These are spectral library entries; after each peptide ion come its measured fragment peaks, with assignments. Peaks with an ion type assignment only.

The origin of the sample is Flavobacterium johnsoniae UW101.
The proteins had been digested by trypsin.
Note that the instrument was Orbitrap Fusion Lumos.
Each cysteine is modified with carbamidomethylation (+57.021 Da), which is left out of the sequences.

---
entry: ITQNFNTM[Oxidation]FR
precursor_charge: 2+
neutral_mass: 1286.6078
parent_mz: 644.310
msms:
  120.0803: 24  # imm F
  175.1187: 21  # y1
  187.1437: 43  # a2
  215.1386: 27  # b2
  322.1875: 18  # y2
  325.1866: 15  # b3-H2O
  469.2216: 19  # y3
  506.2709: 11  # y4-CH4SO
  528.2391: 33  # y8-H2O²⁺
  570.2692: 27  # y4
  620.3154: 33  # y5-CH4SO
  684.3132: 58  # y5
  767.3834: 36  # y6-CH4SO
  831.3818: 46  # y6
  881.4252: 100  # y7-CH4SO
  945.4229: 80  # y7
  1009.4796: 51  # y8-CH4SO
  1056.4550: 18  # y8-NH3
  1073.4814: 35  # y8
  1110.5244: 28  # y9-CH4SO
  1174.5328: 18  # y9
Confidence: very high, 99%

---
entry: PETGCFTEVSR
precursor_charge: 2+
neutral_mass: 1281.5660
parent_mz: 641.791
msms:
  120.0803: 4  # imm F
  175.1187: 16  # y1
  199.1075: 43  # a2
  227.1026: 42  # b2
  262.1506: 10  # y2
  328.1503: 10  # b3
  361.2200: 6  # y3
  490.2630: 8  # y4
  591.3097: 18  # y5
  632.7856: 18  # prec-H2O²⁺
  738.3798: 29  # y6
  898.4113: 13  # y7
  955.4299: 50  # y8
  1038.4713: 6  # y9-H2O
  1056.4772: 100  # y9
  1167.5076: 12  # y10-H2O
  1185.5208: 31  # y10
Confidence: very high, 99%

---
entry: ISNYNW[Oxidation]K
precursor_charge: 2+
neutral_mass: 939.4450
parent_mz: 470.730
msms:
  129.1023: 26  # y1-H2O
  136.0752: 19  # imm Y
  147.1127: 26  # y1
  173.1283: 31  # a2
  202.0818: 16  # int SN
  278.1136: 23  # int NY
  331.1769: 64  # y2-H2O
  349.1872: 30  # y2
  446.2015: 25  # y3-NH3
  463.2299: 22  # y3
  626.2950: 33  # y4
  740.3378: 27  # y5
  827.3694: 100  # y6
Confidence: high, 90%

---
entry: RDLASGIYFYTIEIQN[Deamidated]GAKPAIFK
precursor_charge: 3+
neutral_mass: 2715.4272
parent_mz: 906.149
msms:
  169.0974: 10  # int PA
  187.1440: 23  # int TI-CO
  197.1281: 16  # int TI-H2O
  215.1392: 21  # int TI
  225.1224: 8  # int IE-H2O
  243.1335: 15  # int IE
  261.1593: 9  # int IF
  282.1815: 19  # int PAI
  283.1447: 13  # int YF-CO
  294.1815: 37  # y2
  311.1394: 10  # int YF
  344.1811: 13  # int TIE
  372.1894: 11  # int N[Deamidated]GAK
  416.2591: 8  # y8²⁺
  438.7326: 14  # b8²⁺
  473.7719: 8  # y9²⁺
  575.3563: 65  # y5
  600.3123: 24  # b6
  635.3196: 11  # b11-H2O²⁺
  685.4006: 23  # a7
  713.3953: 50  # b7
  831.5110: 29  # y8
  848.4626: 14  # a8
  876.4587: 100  # b8
  946.5350: 61  # y9
  995.5349: 26  # a9
  1023.5271: 87  # b9
  1057.5725: 40  # y10-NH3
  1074.5931: 10  # y10
  1075.6027: 11  # y10+i
  1158.5934: 27  # a10
  1186.5867: 31  # b10
  1259.6373: 10  # a11
  1260.6379: 11  # a11+i
  1269.6274: 53  # b11-H2O
  1287.6395: 37  # b11
  1316.7267: 11  # y12
  1529.7592: 37  # b13
Confidence: very high, 99%